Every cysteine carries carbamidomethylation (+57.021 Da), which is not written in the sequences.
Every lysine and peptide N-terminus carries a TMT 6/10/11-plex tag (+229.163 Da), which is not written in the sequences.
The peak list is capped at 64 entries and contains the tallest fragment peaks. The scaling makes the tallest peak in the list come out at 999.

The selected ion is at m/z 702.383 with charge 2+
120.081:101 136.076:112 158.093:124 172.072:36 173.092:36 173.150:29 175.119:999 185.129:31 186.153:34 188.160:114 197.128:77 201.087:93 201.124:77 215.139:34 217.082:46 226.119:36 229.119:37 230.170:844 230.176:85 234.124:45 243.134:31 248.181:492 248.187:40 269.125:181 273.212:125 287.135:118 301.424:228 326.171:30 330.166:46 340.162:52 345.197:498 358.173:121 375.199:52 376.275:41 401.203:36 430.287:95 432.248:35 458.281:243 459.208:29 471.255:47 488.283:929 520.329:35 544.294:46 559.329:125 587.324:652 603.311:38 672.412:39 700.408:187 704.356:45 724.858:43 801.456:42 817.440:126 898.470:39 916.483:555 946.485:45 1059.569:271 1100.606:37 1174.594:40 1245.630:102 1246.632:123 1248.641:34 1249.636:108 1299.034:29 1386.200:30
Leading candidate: DLELTDLAER
Estimated confidence: 99%
Also possible: none in contention
Modified residues: only the fixed ones
Calculated mass: 1402.7507 Da
Intensity explained: 74%
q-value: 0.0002
Protein match: Neurofascin (Nfasc, Q810U3)
Taxon: Mus musculus
Assigned peaks: 158.09 is y1-NH3, 173.09 is int AE-CO, 175.12 is y1, 185.13 is int LA, 197.13 is int LT-H2O, 201.09 is int AE, 201.12 is int DL-CO, 215.14 is int LT, 217.08 is int TD, 229.12 is int DL, 230.17 is cleaved tag, 243.13 is int LE, 287.14 is y2-NH3, 330.17 is int LTD, 345.20 is b1, 358.17 is y3-NH3, 375.20 is y3, 401.20 is int TDLA, 430.29 is a2, 458.28 is b2, 459.21 is int ELTD, 471.26 is y4-NH3, 488.28 is y4, 559.33 is a3, 587.32 is b3, 603.31 is y5, 672.41 is a4, 700.41 is b4, 704.36 is y6, 801.46 is b5, 817.44 is y7, 898.47 is b6-H2O, 916.48 is b6, 946.49 is y8, 1059.57 is y9, 1100.61 is b8

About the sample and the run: The sample was sourced from Mus musculus. Sample conditions: run type: fraction series; material: hippocampus; time: 12 months of age; extract: RIPA-insoluble fraction (8 M urea, 2% SDS); tmt mix: wild type and N40K transgenic; fraction: 25. The proteins underwent trypsin digestion. Peptides were fragmented with HCD and the spectra were recorded on Q Exactive HF.